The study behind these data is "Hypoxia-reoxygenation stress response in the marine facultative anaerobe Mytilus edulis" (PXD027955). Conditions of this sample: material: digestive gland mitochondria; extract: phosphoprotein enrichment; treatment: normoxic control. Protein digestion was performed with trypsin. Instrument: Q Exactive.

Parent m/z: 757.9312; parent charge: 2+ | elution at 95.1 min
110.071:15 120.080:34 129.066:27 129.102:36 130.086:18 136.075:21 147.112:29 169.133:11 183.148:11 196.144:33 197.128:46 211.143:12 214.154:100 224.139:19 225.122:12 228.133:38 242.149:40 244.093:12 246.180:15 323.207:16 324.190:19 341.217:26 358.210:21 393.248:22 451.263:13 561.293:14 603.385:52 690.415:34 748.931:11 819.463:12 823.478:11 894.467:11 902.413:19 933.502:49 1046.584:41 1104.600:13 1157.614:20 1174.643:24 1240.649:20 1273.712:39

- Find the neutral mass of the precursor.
  Mass (neutral) 1513.848 Da, computed as (m/z − 1.00728) × 2.

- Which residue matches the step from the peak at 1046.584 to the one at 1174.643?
  Observed 128.059, residue mass 128.059, matched to glutamine (Q).

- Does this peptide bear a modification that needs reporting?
  No, there is none to report.

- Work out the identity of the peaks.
  y1 +K	147.112
y2 +V	246.180
y3 +F	393.248
y5 +PL	603.385
y6 +S	690.415
y7 +E	819.463
y8 +N	933.502
y9 +I	1046.584
y10 +Q	1174.643
y11 +V	1273.712
b2 +QI	242.149
b3 +V	341.217
y1-H2O	129.102
y1-NH3	130.086
y10-NH3	1157.614
b2-H2O	224.139
b2-NH3	225.122
b3-H2O	323.207
b3-NH3	324.190
b4-H2O	451.263
b8-H2O	894.467
b10-H2O	1104.600
a2	214.154
precursor-H2O++	748.931
int. PL-CO	183.148
int. PL	211.143
int. VQ	228.133
int. NE	244.093
int. PLF	358.210
imm F	120.080

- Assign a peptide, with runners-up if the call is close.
  QIVQINESPLFVK
Estimated probability: 0.99

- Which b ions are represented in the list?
  b2 and b3.

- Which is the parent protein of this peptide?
  COP9 signalosome complex subunit 6 (MEDL_37643, A0A8S3T1L2), residues 129 to 141.

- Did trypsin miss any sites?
  It has none.

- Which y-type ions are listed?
  y1, y2, y3, y5, y6, y7, y8, y9, y10 and y11.